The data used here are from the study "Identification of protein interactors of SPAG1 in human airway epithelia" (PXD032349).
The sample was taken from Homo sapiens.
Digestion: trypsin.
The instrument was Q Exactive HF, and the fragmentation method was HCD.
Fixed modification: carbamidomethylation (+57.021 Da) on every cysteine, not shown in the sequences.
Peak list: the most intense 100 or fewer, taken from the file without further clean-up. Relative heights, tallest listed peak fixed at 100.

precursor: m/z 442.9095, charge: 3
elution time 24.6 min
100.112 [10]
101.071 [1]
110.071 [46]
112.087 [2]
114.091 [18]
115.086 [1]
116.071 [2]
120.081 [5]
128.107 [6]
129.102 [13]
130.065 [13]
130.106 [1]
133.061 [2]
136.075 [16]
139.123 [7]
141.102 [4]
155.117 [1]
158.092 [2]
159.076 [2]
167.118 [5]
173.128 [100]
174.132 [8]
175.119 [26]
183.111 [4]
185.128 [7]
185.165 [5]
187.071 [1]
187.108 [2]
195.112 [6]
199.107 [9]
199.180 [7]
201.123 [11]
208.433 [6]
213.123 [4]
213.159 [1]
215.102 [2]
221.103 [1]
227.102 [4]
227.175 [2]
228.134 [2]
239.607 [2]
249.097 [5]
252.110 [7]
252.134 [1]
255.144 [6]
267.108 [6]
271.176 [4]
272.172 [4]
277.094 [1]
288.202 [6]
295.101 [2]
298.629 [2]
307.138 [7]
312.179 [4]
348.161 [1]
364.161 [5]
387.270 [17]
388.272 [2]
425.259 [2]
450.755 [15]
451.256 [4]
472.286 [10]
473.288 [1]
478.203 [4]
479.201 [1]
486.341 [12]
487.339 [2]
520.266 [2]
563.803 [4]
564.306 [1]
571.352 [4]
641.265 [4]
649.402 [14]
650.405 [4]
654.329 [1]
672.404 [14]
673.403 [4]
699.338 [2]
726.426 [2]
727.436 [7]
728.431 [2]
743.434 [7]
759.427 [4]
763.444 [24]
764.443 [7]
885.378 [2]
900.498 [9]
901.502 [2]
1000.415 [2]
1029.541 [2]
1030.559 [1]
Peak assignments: 175.119 y(1) +R; 288.202 y(2) +L; 387.270 y(3) +V; 486.341 y(4) +V; 649.402 y(5) +Y; 763.444 y(6) +N; 900.498 y(7) +H; 450.755 y(7)^2; 1029.541 y(8) +E; 563.803 y(9)^2 +P; 201.123 b(2) +SL; 520.266 b(9)^2; 158.092 y(1)-NH3; 271.176 y(2)-NH3; 183.111 b(2)-H2O; 173.128 a(2); 185.165 internal VL-CO; 199.107 internal PE-CO; 213.159 internal VL; 227.102 internal PE; 249.097 internal EH-H2O; 252.110 internal HN; 267.108 internal EH; 364.161 internal PEH; 478.203 internal PEHN; 641.265 internal PEHNY; 110.071 imm H; 112.087 imm R-NH3; 136.075 imm Y; 174.132 a(2) isotope; 388.272 y(3) isotope; 451.256 y(7)^2 isotope; 564.306 y(9)^2 isotope; 650.405 y(5) isotope; 764.443 y(6) isotope; 901.502 y(7) isotope
Proposed sequence: SLPEHNYVVLR - 99%
Modifications: none | Theoretical neutral mass: 1325.7092 Da | Mass error: -1.9 ppm | Backbone bonds with an ion: 9 of 10 | Source protein: Rho GTPase-activating protein 8 (ARHGAP8, P85298) | Protein's organism: Homo sapiens | Observed mass: 1325.707 Da